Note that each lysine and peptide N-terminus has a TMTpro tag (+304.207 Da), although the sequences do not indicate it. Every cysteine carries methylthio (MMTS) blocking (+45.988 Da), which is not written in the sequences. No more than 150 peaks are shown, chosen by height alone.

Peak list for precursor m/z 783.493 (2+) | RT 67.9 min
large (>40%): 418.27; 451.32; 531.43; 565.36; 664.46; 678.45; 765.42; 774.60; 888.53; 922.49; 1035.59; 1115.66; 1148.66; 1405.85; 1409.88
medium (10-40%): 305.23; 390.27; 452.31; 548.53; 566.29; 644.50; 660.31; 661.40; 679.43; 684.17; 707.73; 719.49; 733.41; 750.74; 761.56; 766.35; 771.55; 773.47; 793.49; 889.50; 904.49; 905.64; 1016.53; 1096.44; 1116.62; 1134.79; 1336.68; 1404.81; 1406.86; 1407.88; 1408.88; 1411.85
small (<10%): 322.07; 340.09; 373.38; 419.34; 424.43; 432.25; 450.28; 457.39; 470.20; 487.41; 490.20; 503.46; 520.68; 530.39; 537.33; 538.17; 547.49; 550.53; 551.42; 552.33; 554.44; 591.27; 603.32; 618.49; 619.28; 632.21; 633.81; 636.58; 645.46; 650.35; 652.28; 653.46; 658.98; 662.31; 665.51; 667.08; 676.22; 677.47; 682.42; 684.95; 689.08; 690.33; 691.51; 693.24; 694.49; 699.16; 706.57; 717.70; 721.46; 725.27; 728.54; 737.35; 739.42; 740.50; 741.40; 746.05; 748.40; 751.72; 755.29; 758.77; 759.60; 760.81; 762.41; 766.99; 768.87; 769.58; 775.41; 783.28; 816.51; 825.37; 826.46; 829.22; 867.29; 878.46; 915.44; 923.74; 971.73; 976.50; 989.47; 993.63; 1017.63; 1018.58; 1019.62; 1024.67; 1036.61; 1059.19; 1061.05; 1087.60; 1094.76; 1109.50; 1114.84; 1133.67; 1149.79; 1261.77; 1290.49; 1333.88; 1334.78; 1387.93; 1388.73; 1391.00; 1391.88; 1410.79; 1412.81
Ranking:
* LLLEDQVK (prob. 0.99)
Modifications: only the fixed ones
Molecular formula: C59[13C]14H126N12[15N]4O20
Calculated mass: 1564.9685 Da
Share of listed intensity explained: 42%
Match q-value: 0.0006
From protein: Acetyl-CoA carboxylase 2 (ACACB, O00763)
Species: Homo sapiens
Observed mass: 1564.971 Da
Peak annotations: 451.32 = y1, 678.45 = y3, 793.49 = y4, 922.49 = y5, 1035.59 = y6, 1148.66 = y7, 418.27 = b1, 531.43 = b2, 644.50 = b3, 773.47 = b4, 888.53 = b5, 1016.53 = b6, 1115.66 = b7, 661.40 = y3-NH3, 904.49 = y5-H2O, 390.27 = a1, 503.46 = a2, 774.60 = p-H2O++, 419.34 = b1 13C, 645.46 = b3 13C, 662.31 = y3-NH3 13C, 679.43 = y3 13C, 889.50 = b5 13C, 1036.61 = y6 13C, 1116.62 = b7 13C, 1149.79 = y7 13C

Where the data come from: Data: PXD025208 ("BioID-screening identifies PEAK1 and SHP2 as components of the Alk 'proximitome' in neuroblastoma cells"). Organism of origin: Homo sapiens. Sample details: strain: neuroblastoma cell line expressing inducible ALK-BirA*; material: cells; extract: streptavidin pull-down of biotinylated proteins. Enzymatic digestion was performed using trypsin. The fragmentation method was CID, and the measurements were made on Orbitrap Fusion Lumos. Expect fragment mass errors of up to 0.5 m/z.